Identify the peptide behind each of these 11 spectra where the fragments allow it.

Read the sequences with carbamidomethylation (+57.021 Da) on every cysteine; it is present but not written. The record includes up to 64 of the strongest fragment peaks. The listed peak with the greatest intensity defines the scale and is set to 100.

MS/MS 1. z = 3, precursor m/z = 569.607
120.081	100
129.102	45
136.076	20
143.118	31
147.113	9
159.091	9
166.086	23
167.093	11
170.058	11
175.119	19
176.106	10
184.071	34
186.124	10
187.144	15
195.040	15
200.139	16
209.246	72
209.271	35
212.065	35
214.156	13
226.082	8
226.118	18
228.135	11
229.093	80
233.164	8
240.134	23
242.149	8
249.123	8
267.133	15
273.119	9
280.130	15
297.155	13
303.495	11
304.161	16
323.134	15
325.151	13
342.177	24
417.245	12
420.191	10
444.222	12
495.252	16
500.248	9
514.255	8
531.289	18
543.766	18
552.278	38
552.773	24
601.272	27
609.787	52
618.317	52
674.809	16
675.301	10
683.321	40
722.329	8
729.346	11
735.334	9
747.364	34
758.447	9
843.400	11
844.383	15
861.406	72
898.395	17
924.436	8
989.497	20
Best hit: NNLFN[+0.9840]NKNESNLER (confidence 0.55); NNLFNN[+0.9840]KNESNLER (confidence 0.40)
Precursor neutral mass: 1705.799 Da
Interpreted peaks (best match):
- y1, 175.119
- y2, 304.161
- y3, 417.245
- y4, 531.289
- y5, 618.317
- y6, 747.364
- y7, 861.406
- y8, 989.497
- y8²⁺, 495.252
- y9²⁺, 552.278
- y10²⁺, 609.787
- y11²⁺, 683.321
- b2, 229.093
- b3, 342.177
- y4-NH3, 514.255
- y6-H2O, 729.346
- y7-H2O, 843.400
- y7-NH3, 844.383
- y9-NH3²⁺, 543.766
- y11-NH3²⁺, 674.809
- b2-NH3, 212.065
- b3-NH3, 325.151
- int(NL-CO), 200.139
- int(NL), 228.135
- imm F, 120.081
- y9²⁺ isotope, 552.773
- y11-NH3²⁺ isotope, 675.301

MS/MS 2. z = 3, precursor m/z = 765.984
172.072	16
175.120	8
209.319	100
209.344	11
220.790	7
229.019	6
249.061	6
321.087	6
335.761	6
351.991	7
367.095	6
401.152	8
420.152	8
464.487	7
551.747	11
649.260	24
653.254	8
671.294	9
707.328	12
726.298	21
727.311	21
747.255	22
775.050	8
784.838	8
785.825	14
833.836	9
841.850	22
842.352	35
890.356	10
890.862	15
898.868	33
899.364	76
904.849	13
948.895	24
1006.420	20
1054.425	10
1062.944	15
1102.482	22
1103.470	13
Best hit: unknown
Precursor neutral mass: 2294.930 Da

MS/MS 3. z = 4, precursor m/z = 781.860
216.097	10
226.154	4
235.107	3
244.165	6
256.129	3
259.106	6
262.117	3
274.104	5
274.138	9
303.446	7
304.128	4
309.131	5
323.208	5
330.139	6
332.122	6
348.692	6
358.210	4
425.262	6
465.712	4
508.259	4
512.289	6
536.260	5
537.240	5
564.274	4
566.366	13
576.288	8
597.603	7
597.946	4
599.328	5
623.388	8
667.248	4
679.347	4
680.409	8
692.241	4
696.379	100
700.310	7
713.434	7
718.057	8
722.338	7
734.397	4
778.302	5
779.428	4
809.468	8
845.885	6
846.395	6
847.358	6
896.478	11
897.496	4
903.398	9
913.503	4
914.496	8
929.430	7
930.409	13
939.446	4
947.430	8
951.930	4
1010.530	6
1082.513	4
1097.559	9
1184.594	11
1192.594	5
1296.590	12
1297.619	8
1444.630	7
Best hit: GNHINYFTITSADFN[+0.9840]DESSNSLPSSHLR (confidence 0.95)
Backbone bonds with an ion: 15 of 27 | Precursor neutral mass: 3123.411 Da | Order not shown by the fragments: G1-H3, I4-N5, Y6-F7, I9-A12, F14-E17, H26-R28
Interpreted peaks:
- y3, 425.262
- y4, 512.289
- y5, 599.328
- y6, 696.379
- y6²⁺, 348.692
- y7, 809.468
- y8, 896.478
- y9, 1010.530
- y10, 1097.559
- y11, 1184.594
- y15²⁺, 845.885
- y15³⁺, 564.274
- y16²⁺, 903.398
- y25³⁺, 939.446
- b3, 309.131
- b5, 536.260
- b7, 846.395
- b8, 947.430
- y6-NH3, 679.347
- y12-NH3, 1296.590
- b8-H2O, 929.430
- b8-NH3, 930.409
- b8-NH3²⁺, 465.712
- a5, 508.259
- int(SAD), 274.104
- y8 isotope, 897.496

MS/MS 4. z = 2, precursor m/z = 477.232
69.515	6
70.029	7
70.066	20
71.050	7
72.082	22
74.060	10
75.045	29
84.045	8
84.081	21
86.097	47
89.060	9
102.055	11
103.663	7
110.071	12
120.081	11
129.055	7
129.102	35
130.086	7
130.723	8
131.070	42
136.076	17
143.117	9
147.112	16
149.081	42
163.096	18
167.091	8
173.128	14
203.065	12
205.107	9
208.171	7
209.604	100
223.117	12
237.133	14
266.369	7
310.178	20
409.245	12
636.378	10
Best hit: SN[+0.9840]DNIVYK (confidence 0.99)
Backbone bonds with an ion: 5 of 7 | Precursor neutral mass: 952.449 Da | Order not shown by the fragments: S1-N2, N4-I5
Interpreted peaks:
- y1, 147.112
- y2, 310.178
- y3, 409.245
- y5, 636.378
- b2, 203.065
- y1-H2O, 129.102
- y1-NH3, 130.086
- imm V, 72.082
- imm K-NH3, 84.081
- imm L/I, 86.097
- imm Y, 136.076

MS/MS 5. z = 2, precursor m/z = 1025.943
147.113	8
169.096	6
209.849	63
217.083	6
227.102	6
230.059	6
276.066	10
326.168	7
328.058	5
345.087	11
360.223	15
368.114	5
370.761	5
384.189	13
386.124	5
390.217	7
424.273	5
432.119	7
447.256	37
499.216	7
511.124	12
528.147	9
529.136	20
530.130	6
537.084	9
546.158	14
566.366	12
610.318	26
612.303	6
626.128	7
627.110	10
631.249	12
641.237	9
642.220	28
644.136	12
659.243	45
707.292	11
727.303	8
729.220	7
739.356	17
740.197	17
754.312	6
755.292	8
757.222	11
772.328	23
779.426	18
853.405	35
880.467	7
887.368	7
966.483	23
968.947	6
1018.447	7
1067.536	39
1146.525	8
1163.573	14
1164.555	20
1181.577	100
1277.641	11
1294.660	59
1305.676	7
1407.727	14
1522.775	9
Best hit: CDS[+79.9663]SNLINTLNEYSNVK (confidence 0.80); CDSS[+79.9663]NLINTLNEYSNVK (confidence 0.20)
Precursor neutral mass: 2049.871 Da
Interpreted peaks (best match):
- y1, 147.113
- y3, 360.223
- y4, 447.256
- y5, 610.318
- y6, 739.356
- y7, 853.405
- y8, 966.483
- y9, 1067.536
- y10, 1181.577
- y11, 1294.660
- y12, 1407.727
- b2, 276.066
- b5, 644.136
- b6, 757.222
- y10-H2O, 1163.573
- y10-NH3, 1164.555
- y11-NH3, 1277.641
- b3-H3PO4, 345.087
- b4-H3PO4, 432.119
- b5-H3PO4, 546.158
- b5-H2O, 626.128
- b5-NH3, 627.110
- b6-H3PO4, 659.243
- b6-NH3, 740.197
- b7-H3PO4, 772.328
- a6, 729.220

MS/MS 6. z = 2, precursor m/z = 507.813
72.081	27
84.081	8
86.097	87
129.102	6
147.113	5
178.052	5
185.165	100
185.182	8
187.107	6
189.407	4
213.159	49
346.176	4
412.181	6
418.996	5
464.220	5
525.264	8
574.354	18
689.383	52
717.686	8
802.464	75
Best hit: no reliable match
Precursor neutral mass: 1013.611 Da

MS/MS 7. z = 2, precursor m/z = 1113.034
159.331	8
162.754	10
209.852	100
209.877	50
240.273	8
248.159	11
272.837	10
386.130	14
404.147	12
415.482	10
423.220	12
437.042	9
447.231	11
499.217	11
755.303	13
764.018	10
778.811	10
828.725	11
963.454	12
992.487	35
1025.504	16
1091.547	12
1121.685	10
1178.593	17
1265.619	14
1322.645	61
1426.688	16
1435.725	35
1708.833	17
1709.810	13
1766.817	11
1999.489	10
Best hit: unidentified
Precursor neutral mass: 2224.053 Da

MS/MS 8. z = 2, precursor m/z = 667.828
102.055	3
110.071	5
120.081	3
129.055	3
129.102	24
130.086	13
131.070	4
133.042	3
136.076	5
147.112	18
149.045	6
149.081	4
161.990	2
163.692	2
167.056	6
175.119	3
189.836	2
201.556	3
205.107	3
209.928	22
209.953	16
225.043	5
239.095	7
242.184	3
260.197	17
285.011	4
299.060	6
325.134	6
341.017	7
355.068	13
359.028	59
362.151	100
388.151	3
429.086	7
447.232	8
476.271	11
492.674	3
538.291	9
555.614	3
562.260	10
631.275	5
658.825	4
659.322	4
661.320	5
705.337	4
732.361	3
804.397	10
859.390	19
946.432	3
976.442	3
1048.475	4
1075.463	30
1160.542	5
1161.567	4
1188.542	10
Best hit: no peptide assigned
Precursor neutral mass: 1333.641 Da

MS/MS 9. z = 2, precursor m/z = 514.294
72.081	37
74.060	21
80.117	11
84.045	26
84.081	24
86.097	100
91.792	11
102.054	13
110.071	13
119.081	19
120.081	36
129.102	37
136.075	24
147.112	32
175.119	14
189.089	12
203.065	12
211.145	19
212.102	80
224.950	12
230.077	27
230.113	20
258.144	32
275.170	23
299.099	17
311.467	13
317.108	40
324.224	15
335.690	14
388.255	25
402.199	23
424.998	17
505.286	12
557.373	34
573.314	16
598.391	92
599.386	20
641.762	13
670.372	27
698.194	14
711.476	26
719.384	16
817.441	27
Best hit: SN[+0.9840]NLPLIQK (confidence 0.98)
Backbone bonds with an ion: 6 of 8 | Precursor neutral mass: 1026.573 Da | Order not shown by the fragments: S1-N2, P5-L6
Interpreted peaks:
- y1, 147.112
- y2, 275.170
- y3, 388.255
- y5, 598.391
- y6, 711.476
- b2, 203.065
- b3, 317.108
- y1-H2O, 129.102
- y2-NH3, 258.144
- b3-H2O, 299.099
- p-H2O²⁺, 505.286
- int(LPL), 324.224
- imm Q-NH3, 84.045
- imm K-NH3, 84.081
- imm L/I, 86.097
- y5 isotope, 599.386

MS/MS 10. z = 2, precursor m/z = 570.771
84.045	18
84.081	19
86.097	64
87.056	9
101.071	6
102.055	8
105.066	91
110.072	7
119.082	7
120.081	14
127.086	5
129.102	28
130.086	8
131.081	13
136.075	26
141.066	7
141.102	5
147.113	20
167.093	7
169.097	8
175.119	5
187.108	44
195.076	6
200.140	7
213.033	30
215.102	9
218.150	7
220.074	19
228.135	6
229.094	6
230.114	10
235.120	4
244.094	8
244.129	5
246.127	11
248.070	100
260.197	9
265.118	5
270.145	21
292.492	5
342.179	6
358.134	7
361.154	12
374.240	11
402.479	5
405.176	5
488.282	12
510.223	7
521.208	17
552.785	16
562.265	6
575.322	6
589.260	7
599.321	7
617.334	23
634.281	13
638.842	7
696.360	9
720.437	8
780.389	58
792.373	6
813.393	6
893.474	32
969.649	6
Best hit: SCIYENNIK (confidence 0.99)
Backbone bonds with an ion: 6 of 8 | Precursor neutral mass: 1139.527 Da | Order not shown by the fragments: S1-C2, Y4-E5
Interpreted peaks:
- y1, 147.113
- y2, 260.197
- y3, 374.240
- y4, 488.282
- y6, 780.389
- y7, 893.474
- b2, 248.070
- b3, 361.154
- y1-H2O, 129.102
- y1-NH3, 130.086
- y5-H2O, 599.321
- a2, 220.074
- int(NI-CO), 200.140
- int(NI), 228.135
- int(NN), 229.094
- int(EN), 244.094
- int(NNI), 342.179
- int(ENN), 358.134
- imm E-H2O, 84.045
- imm K-NH3, 84.081
- imm L/I, 86.097
- imm N, 87.056
- imm E, 102.055
- imm Y, 136.075

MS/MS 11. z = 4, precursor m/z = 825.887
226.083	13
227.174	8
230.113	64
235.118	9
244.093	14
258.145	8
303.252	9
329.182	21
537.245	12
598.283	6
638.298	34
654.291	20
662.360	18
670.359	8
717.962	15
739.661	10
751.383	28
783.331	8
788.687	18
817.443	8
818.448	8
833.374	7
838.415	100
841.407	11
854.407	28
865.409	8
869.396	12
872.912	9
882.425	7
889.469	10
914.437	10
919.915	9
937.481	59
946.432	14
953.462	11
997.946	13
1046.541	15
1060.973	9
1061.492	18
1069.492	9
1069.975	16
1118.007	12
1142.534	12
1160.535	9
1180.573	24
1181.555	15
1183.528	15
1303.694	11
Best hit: none found
Precursor neutral mass: 3299.519 Da

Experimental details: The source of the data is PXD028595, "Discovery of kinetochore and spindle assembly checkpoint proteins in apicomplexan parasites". Source organism: Plasmodium berghei anka. The study seeks kinetochore and spindle assembly checkpoint proteins in apicomplexan parasites, which lack most canonical kinetochore components. Tagged candidate proteins in Plasmodium berghei were immunoprecipitated and their interacting partners identified by LC-MS/MS, leading to nine new apicomplexan kinetochore proteins. MS used: Q Exactive HF.